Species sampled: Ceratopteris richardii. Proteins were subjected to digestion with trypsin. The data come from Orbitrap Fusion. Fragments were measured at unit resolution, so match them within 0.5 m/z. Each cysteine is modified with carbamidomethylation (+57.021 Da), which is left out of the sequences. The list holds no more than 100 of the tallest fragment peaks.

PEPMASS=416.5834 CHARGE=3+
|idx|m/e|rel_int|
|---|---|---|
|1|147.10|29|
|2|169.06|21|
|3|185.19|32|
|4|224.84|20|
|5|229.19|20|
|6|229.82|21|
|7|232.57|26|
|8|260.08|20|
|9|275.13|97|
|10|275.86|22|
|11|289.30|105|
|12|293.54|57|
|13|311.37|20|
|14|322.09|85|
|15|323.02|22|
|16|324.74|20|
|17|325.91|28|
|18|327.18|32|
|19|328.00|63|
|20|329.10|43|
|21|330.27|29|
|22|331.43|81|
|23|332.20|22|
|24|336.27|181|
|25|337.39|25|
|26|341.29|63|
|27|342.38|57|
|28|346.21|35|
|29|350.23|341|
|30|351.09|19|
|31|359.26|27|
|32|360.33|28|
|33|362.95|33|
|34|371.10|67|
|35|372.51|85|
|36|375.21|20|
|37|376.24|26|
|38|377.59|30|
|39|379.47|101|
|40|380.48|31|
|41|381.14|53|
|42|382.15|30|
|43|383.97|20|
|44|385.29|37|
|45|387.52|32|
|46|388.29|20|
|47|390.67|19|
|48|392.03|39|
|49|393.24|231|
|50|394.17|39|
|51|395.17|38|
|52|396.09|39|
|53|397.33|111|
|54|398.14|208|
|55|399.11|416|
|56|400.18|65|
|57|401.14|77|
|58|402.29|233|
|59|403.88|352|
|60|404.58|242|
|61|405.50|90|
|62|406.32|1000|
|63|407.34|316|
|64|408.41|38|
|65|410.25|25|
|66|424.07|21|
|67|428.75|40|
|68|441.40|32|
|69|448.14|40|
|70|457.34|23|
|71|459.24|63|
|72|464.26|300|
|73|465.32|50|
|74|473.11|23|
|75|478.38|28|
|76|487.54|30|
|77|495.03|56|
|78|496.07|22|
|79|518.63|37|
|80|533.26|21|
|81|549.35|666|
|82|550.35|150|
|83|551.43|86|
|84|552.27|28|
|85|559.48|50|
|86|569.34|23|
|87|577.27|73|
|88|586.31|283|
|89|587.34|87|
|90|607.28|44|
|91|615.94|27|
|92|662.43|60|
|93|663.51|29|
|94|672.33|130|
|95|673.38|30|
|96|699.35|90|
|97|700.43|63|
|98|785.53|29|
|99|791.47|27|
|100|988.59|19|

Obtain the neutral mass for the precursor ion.
1246.728 Da, i.e. (m/z − 1.00728) × 3.

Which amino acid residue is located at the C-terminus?
Lysine [K].

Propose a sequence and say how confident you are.
1. KSIQELFAAIK | 99%

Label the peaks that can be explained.
147.10,y1
275.13,y5^2
331.43,y3
350.23,b6^2
402.29,y4
457.34,b4
549.35,y5
550.35,y5+i
586.31,b5
587.34,b5+i
662.43,y6
663.51,y6+i
699.35,b6
791.47,y7
988.59,b9

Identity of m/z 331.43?
Ion y3 is the peak at m/z 331.43: the last 3 residues (AIK), charge 1+.